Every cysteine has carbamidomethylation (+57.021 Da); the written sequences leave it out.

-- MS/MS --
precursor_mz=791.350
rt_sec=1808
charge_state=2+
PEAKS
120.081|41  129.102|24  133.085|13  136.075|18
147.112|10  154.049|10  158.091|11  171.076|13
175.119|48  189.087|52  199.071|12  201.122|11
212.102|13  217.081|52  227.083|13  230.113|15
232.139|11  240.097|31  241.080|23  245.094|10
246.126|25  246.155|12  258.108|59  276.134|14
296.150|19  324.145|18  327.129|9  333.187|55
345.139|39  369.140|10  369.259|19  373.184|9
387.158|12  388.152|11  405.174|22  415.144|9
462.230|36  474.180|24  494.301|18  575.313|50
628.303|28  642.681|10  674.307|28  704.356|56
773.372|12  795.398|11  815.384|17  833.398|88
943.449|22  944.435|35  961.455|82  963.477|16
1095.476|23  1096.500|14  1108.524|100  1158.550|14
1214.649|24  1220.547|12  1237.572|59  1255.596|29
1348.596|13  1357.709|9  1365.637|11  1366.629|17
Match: SEQEFQEQ[Deamidated]LESAR 0.99
Mods: deamidation on Q8
Formula: C65H100N18O28
Calculated monoisotopic mass: 1580.6954 Da
Backbone bonds with an ion: 11 of 12
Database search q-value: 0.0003
From protein: Methylcrotonoyl-CoA carboxylase subunit alpha, mitochondrial (MCCC1, Q96RQ3)
Protein positions: 220-232
Peak annotations: 175.12 y1, 246.16 y2, 333.19 y3, 462.23 y4, 575.31 y5, 704.36 y6, 833.40 y7, 961.46 y8, 1108.52 y9, 1237.57 y10, 1365.64 y11, 217.08 b2, 345.14 b3, 474.18 b4, 158.09 y1-17, 815.38 y7-18, 943.45 y8-18, 944.44 y8-17, 1220.55 y10-17, 1348.60 y11-17, 674.31 y11-18^2, 199.07 b2-18, 327.13 b3-18, 189.09 a2, 230.11 internal EQ-28, 240.10 internal EQ-18, 258.11 internal EQ, 276.13 internal FQ, 405.17 internal QEF, 120.08 imm F, 1366.63 y11 13C

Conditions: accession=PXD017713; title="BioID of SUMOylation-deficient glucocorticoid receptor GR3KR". The sample comes from Homo sapiens. The sample: strain: Flp-In 293 T-REx; material: cells; genotype: BirA*-GR3KR SUMOylation-deficient glucocorticoid receptor (K277,293,703R), tetracycline-inducible; treatment: dexamethasone; time: 6 h; extract: Strep-Tactin biotin pull-down. Peptides were produced with trypsin as the protease. MS instrument: LTQ Orbitrap Elite | fragmentation: HCD.